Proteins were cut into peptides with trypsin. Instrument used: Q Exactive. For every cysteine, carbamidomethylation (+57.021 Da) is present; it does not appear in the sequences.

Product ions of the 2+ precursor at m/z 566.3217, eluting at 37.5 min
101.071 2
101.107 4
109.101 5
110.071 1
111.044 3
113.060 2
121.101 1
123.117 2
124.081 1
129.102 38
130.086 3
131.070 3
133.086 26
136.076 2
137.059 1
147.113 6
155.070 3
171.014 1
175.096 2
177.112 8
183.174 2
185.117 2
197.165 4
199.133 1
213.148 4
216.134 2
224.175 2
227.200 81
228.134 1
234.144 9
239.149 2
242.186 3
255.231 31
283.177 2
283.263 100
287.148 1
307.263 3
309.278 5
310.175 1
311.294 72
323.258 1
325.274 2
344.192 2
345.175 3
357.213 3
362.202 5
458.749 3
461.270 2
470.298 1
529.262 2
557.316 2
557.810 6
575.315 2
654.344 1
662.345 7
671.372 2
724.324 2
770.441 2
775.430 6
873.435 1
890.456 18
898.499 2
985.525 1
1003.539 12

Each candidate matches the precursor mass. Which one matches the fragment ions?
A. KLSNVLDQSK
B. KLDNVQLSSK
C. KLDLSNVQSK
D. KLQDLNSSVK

C
Looking at matched b and y ions, we get 9 for A, 9 for B, 16 for C and 5 for D.

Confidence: almost certain, 99%
Assignments: y1-H2O at 129.102; y8 at 890.456; y9 at 1003.539; y2 at 234.144; y6 at 662.345; prec-NH3++ at 557.810; y7 at 775.430; y1 at 147.113; y3 at 362.202; a1 at 101.107; y3-NH3 at 345.175; y1-NH3 at 130.086; b3 at 357.213; b2 at 242.186; b7 at 770.441; b8 at 898.499; immonium Q at 101.071; prec-H2O++ at 557.316; b6 at 671.372; y3-H2O at 344.192; y5 at 575.315; y4 at 461.270; b2-H2O at 224.175; y2-H2O at 216.134; b6-NH3 at 654.344; b4 at 470.298; y8-NH3 at 873.435; b9 at 985.525